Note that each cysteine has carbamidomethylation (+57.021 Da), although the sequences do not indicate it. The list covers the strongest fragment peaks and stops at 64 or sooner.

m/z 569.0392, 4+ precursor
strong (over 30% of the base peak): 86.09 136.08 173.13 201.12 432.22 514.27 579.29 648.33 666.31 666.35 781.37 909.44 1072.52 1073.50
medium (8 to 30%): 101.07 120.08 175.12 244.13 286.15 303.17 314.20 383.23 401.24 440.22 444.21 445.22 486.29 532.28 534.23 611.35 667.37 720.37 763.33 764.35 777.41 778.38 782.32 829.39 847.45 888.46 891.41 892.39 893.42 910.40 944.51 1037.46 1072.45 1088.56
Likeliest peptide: SLLSMLSDLQIYQDSFEQR
Conf.: almost certain
Modified residues: none
Monoisotopic mass: 2272.1045 Da
Intensity explained: 51%
Bonds covered: 11 of 18
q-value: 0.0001
Measured neutral mass: 2272.128 Da
Assigned peaks: 579.29 [y4]; 173.13 [a2]; 201.12 [b2]; 136.08 [imm(Y)]; 514.27 [b5-18]; 432.22 [y3]; 666.31 [y5]; 401.24 [b4]; 892.39 [y7-17]; 286.15 [y2-17]; 1088.56 [b10]; 314.20 [b3]; 120.08 [imm(F)]; 1072.45 [y8]; 175.12 [y1]; 303.17 [y2]; 532.28 [b5]; 891.41 [y7-18]; 101.07 [imm(Q)]; 383.23 [b4-18]; 829.39 [b8-18]; 763.33 [y6-18]

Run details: Sample origin: Homo sapiens. Sample details: strain: 414C2 induced pluripotent stem cell line; material: cells. Cleavage enzyme: trypsin. Which instrument? TripleTOF 5600.